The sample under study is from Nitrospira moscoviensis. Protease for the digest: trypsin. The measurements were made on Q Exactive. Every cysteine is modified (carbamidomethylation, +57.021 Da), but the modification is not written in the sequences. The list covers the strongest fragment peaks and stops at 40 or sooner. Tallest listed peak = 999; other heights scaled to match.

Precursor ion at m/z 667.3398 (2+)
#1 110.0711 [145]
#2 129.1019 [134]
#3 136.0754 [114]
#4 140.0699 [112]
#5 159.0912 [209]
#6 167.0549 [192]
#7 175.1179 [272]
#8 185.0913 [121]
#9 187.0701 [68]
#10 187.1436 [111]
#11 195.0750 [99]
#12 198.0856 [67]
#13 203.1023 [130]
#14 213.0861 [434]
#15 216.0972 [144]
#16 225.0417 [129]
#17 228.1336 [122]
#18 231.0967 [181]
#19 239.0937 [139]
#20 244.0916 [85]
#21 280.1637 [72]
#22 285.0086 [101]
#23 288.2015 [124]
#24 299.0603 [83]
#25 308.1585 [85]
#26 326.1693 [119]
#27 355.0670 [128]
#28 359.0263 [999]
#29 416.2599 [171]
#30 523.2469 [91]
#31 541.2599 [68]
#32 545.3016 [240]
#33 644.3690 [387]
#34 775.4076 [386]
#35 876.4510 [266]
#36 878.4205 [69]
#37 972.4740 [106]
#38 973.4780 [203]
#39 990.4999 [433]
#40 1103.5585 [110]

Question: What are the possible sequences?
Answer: ETINTMVEQLR (prob. 99%)

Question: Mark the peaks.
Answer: y1 175.1179 | internal-NT-H2O 198.0856 | a2 203.1023 | b2-H2O 213.0861 | internal-NT 216.0972 | internal-IN 228.1336 | b2 231.0967 | y2 288.2015 | b3-H2O 326.1693 | y3 416.2599 | b5-H2O 541.2599 | y4 545.3016 | y5 644.3690 | y6 775.4076 | y7 876.4510 | y8-NH3 973.4780 | y8 990.4999

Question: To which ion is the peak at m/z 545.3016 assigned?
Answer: The peak at m/z 545.3016 belongs to y4, i.e. the last 4 residues (EQLR), charge 1+.

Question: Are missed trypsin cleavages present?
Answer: No missed sites.

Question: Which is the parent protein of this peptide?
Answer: histidine kinase (NITMOv2_2703, A0A0K2GE31), residues 346 to 356.